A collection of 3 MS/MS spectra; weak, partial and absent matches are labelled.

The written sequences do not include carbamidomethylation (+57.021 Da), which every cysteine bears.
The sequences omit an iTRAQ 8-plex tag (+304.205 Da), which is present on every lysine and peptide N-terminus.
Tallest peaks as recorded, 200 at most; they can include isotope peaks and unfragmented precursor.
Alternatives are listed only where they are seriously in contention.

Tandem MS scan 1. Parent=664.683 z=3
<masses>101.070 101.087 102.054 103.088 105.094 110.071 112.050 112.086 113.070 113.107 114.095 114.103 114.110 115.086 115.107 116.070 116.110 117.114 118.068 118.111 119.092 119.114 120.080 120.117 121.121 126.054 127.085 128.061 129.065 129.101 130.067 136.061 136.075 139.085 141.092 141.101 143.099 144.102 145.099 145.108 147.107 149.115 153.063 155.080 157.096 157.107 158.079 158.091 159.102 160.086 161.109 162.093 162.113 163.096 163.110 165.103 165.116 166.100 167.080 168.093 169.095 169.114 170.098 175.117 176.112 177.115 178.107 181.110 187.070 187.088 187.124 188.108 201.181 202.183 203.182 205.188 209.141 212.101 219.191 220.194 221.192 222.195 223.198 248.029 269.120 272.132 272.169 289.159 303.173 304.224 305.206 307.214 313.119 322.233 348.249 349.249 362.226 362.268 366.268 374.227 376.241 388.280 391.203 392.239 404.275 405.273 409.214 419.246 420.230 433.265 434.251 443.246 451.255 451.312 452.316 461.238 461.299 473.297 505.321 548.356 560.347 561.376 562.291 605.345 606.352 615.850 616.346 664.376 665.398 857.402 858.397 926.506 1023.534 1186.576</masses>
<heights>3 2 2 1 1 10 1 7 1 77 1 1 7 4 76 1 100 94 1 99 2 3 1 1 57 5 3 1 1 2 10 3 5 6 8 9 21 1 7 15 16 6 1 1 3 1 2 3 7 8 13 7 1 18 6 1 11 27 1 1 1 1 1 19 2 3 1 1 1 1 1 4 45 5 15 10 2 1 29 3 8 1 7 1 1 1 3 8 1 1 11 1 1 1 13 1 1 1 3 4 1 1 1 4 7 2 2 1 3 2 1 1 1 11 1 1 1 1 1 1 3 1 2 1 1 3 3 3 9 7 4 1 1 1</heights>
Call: VSNKPS[+79.9663]ETGTQR (prob. 60%); VSNKPSET[+79.9663]GTQR (prob. 20%)
These differ only in where the modification sits.
Peak labels (top candidate):
175.117: y1 +R
303.173: y2 +Q
461.238: y4 +GT
562.291: y5 +T
404.275: b1 +V
605.345: b3 +SN
157.107: y1-H2O
158.091: y1-NH3
857.402: y8-H3PO4
473.297: b2-H2O
101.070: immonium Q
102.054: immonium E
112.086: immonium R-NH3
305.206: whole tag
113.107: reporter ion
114.103: reporter ion
114.110: reporter ion
115.107: reporter ion
116.110: reporter ion
117.114: reporter ion
118.111: reporter ion
119.114: reporter ion
120.117: reporter ion
121.121: reporter ion

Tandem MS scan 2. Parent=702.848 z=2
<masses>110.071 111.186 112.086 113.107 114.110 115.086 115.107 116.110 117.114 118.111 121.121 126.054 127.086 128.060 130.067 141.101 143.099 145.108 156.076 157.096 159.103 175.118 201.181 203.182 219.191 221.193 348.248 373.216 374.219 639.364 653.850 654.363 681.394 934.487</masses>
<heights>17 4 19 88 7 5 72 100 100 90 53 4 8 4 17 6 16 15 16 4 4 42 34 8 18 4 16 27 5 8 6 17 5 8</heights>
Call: YGRPSS[+79.9663]PTR (prob. 30%)
Peak labels:
175.118: y1 +R
373.216: y3 +PT
681.394: b3 +YGR
934.487: b6-H3PO4
653.850: p-H3PO4²⁺
112.086: immonium R-NH3
113.107: reporter ion
114.110: reporter ion
115.107: reporter ion
116.110: reporter ion
117.114: reporter ion
118.111: reporter ion
121.121: reporter ion
374.219: y3 M+1

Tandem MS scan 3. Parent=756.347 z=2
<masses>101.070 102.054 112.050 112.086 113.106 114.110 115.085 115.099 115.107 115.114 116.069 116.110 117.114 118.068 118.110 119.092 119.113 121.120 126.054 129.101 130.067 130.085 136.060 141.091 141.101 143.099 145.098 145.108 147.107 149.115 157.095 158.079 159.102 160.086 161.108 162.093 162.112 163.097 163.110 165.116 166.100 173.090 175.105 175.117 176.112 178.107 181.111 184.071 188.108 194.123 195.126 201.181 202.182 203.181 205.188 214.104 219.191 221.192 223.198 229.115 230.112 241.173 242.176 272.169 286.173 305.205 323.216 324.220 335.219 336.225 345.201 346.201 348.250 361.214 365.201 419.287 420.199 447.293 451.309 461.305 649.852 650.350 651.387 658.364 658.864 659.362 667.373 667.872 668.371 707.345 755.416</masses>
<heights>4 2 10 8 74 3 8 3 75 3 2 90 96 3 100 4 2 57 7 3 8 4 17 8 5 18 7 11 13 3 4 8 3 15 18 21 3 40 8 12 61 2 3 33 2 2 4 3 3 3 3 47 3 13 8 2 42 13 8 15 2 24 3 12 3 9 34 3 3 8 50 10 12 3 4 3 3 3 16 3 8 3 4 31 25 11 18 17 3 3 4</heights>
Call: no confident match

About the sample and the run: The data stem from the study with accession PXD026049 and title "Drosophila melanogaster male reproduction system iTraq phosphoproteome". organism=Drosophila melanogaster. The study asks how Wolbachia (wMel) infection changes the phosphoproteome of the male reproductive system of Drosophila melanogaster, in relation to spermatogenesis. Male reproductive systems from Wolbachia-infected flies and uninfected (Wolbachia-free) flies were compared in three biological replicates each using iTRAQ labelling and phosphopeptide enrichment. Conditions of this sample: material: male reproductive system (testis, accessory gland, ejaculatory duct, ejaculatory bulb); extract: TiO2 phosphopeptide enrichment; mixed conditions: Wolbachia wMel-infected and uninfected males, 3 replicates each. The proteins were cleaved with trypsin. Fragmentation by HCD; spectra measured on Q Exactive HF.